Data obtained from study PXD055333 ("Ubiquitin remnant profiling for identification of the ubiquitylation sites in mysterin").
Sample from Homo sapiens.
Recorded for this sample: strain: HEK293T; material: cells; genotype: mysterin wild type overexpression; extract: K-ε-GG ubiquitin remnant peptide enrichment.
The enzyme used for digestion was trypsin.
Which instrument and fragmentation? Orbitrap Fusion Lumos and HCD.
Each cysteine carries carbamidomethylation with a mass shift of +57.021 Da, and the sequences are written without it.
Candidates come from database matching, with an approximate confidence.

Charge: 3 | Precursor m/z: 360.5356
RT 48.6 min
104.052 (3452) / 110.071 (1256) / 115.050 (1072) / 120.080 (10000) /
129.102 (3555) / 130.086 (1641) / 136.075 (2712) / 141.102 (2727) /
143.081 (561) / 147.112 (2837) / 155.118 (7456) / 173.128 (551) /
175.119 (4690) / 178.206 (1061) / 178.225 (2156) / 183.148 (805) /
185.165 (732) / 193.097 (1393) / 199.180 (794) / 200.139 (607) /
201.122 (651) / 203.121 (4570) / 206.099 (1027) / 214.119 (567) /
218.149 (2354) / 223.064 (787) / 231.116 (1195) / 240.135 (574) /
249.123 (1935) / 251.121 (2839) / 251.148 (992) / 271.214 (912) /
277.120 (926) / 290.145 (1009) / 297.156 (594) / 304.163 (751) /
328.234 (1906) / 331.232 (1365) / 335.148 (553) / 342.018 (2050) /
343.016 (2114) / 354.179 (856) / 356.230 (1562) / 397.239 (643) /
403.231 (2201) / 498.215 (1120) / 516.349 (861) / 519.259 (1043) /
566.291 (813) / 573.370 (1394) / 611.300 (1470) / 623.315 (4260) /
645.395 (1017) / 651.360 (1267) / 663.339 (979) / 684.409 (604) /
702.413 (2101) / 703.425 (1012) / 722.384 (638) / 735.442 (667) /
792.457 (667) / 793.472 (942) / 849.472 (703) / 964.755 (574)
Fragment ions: 147.112: y1+ +K | 218.149: y2+ +A | 331.232: y3+ +I | 573.370: y4+ +K(+114.04) | 702.413: y5+ +E | 231.116: b2+ +VM | 129.102: y1-H2O+ | 130.086: y1-NH3+ | 200.139: y2-H2O+ | 201.122: y2-NH3+ | 684.409: y5-H2O+ | 203.121: a2+ | 519.259: int FEK(+114.04) | 104.052: imm(M) | 120.080: imm(F)
Best candidate: VMFEK(+114.04)IAK, probability 0.99
Molecular formula: C49H82N12O13S
Calculated mass: 1078.5845 Da
Precursor error: +0.4 ppm
Intensity explained: 35%
Source protein: 60S ribosome subunit biogenesis protein NIP7 homolog (NIP7, Q9Y221)
Location: 11-18
Organism: Homo sapiens
Precursor neutral mass: 1078.585 Da